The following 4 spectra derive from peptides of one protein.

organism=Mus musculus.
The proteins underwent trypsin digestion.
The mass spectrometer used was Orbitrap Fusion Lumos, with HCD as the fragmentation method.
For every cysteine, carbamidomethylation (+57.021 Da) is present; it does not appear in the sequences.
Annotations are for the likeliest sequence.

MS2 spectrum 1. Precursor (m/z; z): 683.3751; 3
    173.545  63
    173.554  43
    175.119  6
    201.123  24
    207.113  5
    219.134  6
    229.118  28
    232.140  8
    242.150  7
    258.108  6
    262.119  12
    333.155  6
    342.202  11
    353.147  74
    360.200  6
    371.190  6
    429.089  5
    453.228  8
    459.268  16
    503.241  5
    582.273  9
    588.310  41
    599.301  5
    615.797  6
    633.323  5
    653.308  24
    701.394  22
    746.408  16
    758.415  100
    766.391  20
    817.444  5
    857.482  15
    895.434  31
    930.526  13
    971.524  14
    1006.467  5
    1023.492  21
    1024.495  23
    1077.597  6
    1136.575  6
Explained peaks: y1+ +R (175.12); y2+ +G (232.14); y3+ +Q (360.20); y4+ +V (459.27); y5+ +E (588.31); y6+ +I (701.39); y7+ +G (758.42); y8+ +V (857.48); y9+ +N (971.52); b6+ (633.32); b7+ +L (746.41); b9+ +LA (930.53); b10+ +F (1077.60); a2+ (207.11); int. AFN (333.16)
Hits:
1. FSGLDLLLAFNVGIEVQGR [very high]
Looks chimeric with: DLLQELAEFMR (2+, m/z 682.85): b2+ (229.12); b3+ (342.20); y3+ (453.23); y4+ (582.27); b5+ (599.30); y5+ (653.31); y6+ (766.39); y7+ (895.43); y8+ (1023.49); y9+ (1136.58)

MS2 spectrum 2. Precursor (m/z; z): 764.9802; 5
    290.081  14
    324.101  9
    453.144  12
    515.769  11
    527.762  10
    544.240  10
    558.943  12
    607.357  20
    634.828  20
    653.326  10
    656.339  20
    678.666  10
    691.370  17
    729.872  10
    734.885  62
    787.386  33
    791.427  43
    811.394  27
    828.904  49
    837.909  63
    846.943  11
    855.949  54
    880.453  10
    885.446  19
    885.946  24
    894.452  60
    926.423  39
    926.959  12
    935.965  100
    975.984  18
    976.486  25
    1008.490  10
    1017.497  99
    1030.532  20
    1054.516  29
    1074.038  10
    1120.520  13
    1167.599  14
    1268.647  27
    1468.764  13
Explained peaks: y5+ (653.33); y7+ +GT (811.39); y8+ +D (926.42); y9+ +K (1054.52); y9++ (527.76); y10+ +L (1167.60); y11+ +T (1268.65); y11++ (634.83); y12++ +I (691.37); y13+ +S (1468.76); y13++ (734.89); y14++ +I (791.43); y15++ +E (855.95); y16++ +C (935.97); y17++ +Y (1017.50); y17+++ (678.67); y18++ +L (1074.04); b5+ (607.36); b9+ (1030.53); b9++ (515.77); b12++ +PPS (656.34); b13++ +F (729.87); b14++ +D (787.39); b15++ +T (837.91); b15+++ (558.94); b16++ +L (894.45); b17++ +Y (975.98); b19++ +CE (1120.52); y15-H2O++ (846.94); y16-H2O++ (926.96); y17-H2O++ (1008.49); b15-H2O++ (828.90); b16-NH3++ (885.95); int. CE (290.08); int. YC (324.10); int. YCE (453.14); int. PPSFD (544.24); b17++ iso1 (976.49)
Hits:
1. VKLEHPPDNPPSFDTLYCEISITLKDGTTFTER [very high]

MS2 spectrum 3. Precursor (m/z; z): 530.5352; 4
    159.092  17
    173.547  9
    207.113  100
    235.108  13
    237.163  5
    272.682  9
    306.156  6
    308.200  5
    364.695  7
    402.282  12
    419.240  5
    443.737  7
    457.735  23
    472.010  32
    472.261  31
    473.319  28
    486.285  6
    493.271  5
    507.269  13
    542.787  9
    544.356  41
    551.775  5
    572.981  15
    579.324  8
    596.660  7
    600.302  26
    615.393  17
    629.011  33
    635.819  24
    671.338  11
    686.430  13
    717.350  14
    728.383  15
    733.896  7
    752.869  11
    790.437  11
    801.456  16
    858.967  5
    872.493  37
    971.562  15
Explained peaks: y3+ +VRK (402.28); y4+ +A (473.32); y4++ (237.16); y5+ +A (544.36); y5++ (272.68); y6+ +A (615.39); y6++ (308.20); y7+ +A (686.43); y8+ +D (801.46); y9+ +A (872.49); y10+ +V (971.56); y10++ (486.29); y11++ +W (579.32); y14++ +ATH (733.90); y15++ +L (790.44); y16++ +H (858.97); y16+++ (572.98); y17+++ +A (596.66); y18+++ +P (629.01); y18++++ (472.01); b2+ +SF (235.11); b13++ (717.35); b14++ +A (752.87); a2+ (207.11); int. PAH (306.16); int. PAHL (419.24); Imm-W (159.09); y18++++ iso1 (472.26)
Hits:
1. SFPAHLATHWVADAAAAVRK [very high]

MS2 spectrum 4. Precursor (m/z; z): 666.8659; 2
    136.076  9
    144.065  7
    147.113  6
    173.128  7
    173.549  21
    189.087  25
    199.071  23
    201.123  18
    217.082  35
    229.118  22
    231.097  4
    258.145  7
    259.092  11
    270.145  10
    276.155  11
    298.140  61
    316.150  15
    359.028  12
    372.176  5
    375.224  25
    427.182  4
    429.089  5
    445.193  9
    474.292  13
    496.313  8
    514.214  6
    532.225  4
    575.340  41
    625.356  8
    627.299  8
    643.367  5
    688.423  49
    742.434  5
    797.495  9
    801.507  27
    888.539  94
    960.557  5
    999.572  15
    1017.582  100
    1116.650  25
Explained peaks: y1+ +K (147.11); y2+ +E (276.16); y3+ +V (375.22); y4+ +V (474.29); y5+ +T (575.34); y6+ +I (688.42); y7+ +L (801.51); y8+ +S (888.54); y9+ +E (1017.58); y10+ +V (1116.65); b2+ +DT (217.08); b3+ +V (316.15); b4+ +E (445.19); b5+ +S (532.23); y2-H2O+ (258.15); y9-H2O+ (999.57); b2-H2O+ (199.07); b3-H2O+ (298.14); b4-H2O+ (427.18); b5-H2O+ (514.21); b6-H2O+ (627.30); a2+ (189.09); int. TV-CO (173.13); int. TV (201.12); int. VE (229.12)
Hits:
1. DTVESLITVVEK [very high]

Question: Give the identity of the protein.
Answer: Cis-aconitate decarboxylase (Acod1, P54987).

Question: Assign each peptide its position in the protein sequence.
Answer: FSGLDLLLAFNVGIEVQGR (125-143), SFPAHLATHWVADAAAAVRK (273-292), VKLEHPPDNPPSFDTLYCEISITLKDGTTFTER (370-402), DTVESLITVVEK (434-445).

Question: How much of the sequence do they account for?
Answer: Sequence coverage: 84/488 residues, 17%.